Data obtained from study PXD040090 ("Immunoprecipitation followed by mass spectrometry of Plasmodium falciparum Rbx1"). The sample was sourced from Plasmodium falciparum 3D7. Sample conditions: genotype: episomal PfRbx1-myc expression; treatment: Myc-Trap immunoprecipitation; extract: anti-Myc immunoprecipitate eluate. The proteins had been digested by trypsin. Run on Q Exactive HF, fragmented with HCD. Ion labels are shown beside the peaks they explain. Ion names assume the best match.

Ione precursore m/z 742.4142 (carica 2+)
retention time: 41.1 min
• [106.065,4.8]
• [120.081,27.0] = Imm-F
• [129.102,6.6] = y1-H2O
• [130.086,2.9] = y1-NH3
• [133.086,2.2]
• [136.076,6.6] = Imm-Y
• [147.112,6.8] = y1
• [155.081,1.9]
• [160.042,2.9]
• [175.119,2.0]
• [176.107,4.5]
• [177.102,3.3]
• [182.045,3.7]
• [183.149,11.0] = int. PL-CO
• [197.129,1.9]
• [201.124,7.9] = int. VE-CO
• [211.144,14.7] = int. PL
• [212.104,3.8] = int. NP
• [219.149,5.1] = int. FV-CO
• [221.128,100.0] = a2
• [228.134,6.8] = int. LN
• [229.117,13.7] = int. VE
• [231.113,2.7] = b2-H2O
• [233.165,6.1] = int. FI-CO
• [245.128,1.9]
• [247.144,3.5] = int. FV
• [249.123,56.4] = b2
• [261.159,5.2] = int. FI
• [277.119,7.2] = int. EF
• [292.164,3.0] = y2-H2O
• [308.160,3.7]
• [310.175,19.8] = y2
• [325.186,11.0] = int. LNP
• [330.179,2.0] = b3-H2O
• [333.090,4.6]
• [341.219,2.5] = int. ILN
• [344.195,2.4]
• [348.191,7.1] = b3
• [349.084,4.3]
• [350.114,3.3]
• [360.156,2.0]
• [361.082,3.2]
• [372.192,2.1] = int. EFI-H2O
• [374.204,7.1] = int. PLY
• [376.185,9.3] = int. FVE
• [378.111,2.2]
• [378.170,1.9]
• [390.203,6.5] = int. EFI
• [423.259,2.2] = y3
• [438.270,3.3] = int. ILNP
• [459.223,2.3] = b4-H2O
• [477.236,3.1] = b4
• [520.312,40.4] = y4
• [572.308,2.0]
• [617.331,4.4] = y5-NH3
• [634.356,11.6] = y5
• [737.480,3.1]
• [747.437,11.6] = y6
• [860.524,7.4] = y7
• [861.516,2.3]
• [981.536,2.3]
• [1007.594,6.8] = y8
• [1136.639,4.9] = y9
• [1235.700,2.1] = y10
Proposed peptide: TFVEFILNPLYK
How sure: near certain
Alternatives: none in contention
Modifications: none
Calculated monoisotopic mass: 1482.8123 Da
Cleavages seen: 10 of 11
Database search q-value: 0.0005
Taxon: Plasmodium falciparum
Precursor neutral mass: 1482.814 Da